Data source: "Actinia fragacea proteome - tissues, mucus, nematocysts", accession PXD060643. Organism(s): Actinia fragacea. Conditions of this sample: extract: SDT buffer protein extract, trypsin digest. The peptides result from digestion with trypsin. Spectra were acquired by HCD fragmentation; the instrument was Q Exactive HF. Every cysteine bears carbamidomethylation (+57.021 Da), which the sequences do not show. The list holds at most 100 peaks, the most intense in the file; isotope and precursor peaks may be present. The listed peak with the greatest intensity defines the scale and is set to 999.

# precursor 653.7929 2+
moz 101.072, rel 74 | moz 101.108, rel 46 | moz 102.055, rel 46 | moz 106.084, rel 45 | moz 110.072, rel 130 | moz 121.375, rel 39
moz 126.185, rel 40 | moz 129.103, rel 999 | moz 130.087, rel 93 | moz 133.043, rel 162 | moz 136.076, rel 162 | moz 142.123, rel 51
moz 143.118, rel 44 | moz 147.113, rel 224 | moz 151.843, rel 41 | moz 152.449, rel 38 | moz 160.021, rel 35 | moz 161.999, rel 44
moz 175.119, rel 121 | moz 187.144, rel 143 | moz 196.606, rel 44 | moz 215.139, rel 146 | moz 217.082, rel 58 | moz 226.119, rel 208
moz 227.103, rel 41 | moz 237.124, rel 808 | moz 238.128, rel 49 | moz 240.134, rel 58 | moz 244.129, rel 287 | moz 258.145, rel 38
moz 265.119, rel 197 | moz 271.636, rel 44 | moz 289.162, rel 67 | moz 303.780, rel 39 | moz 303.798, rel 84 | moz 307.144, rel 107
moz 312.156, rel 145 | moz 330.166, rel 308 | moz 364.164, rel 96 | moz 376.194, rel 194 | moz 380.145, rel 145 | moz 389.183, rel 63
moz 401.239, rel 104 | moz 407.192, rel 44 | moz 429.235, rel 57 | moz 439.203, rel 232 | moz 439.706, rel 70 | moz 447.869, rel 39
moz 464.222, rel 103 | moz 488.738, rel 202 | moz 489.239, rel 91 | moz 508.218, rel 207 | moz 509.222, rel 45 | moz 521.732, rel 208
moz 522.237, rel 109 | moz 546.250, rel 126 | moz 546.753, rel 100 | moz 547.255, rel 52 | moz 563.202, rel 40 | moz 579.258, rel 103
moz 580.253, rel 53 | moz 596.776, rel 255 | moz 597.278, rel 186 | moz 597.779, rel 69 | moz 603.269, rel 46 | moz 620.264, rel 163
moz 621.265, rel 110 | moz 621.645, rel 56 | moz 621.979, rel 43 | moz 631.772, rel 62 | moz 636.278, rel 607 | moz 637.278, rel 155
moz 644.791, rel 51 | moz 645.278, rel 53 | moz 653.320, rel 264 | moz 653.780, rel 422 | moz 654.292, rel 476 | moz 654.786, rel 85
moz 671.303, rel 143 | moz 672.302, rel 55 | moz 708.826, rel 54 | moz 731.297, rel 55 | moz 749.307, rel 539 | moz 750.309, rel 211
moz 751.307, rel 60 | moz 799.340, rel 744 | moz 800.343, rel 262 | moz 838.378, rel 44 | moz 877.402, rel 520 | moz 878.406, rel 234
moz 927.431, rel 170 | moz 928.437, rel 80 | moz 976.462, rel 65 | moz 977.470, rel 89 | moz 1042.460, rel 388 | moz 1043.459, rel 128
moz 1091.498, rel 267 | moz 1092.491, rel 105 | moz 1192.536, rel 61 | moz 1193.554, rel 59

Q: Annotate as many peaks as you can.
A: 147.11 is y_1 +K, 307.14 is y_2 +C, 364.16 is y_3 +G, 508.22 is y_5 +GS, 579.26 is y_6 +A, 636.28 is y_7 +G, 799.34 is y_8 +Y, 927.43 is y_9 +K, 464.22 is y_9^2, 1042.46 is y_10 +D, 521.73 is y_10^2, 603.27 is y_11^2 +Y, 265.12 is b_2 +TY, 380.15 is b_3 +D, 671.30 is b_5 +KY, 129.10 is y_1-H2O, 130.09 is y_1-NH3, 838.38 is b_8-H2O, 237.12 is a_2, 644.79 is prec-H2O^2, 645.28 is prec-NH3^2, 407.19 is int(YDK), 101.11 is imm(K), 133.04 is imm(C(cam)), 136.08 is imm(Y), 238.13 is a_2+i, 509.22 is y_5+i, 522.24 is y_10^2+i, 637.28 is y_7+i, 672.30 is b_5+i, 800.34 is y_8+i, 928.44 is y_9+i, 1043.46 is y_10+i

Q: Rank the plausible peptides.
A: {"TYDKYGAGSGCK": 0.99}
Probably mixed in: ITDVKEEDSNR, 2+, precursor 653.32. Ions: 175.12 is y_1, 215.14 is b_2, 289.16 is y_2, 330.17 is b_3, 376.19 is y_3, 429.24 is b_4, 620.26 is y_5, 749.31 is y_6, 877.40 is y_7, 1091.50 is y_9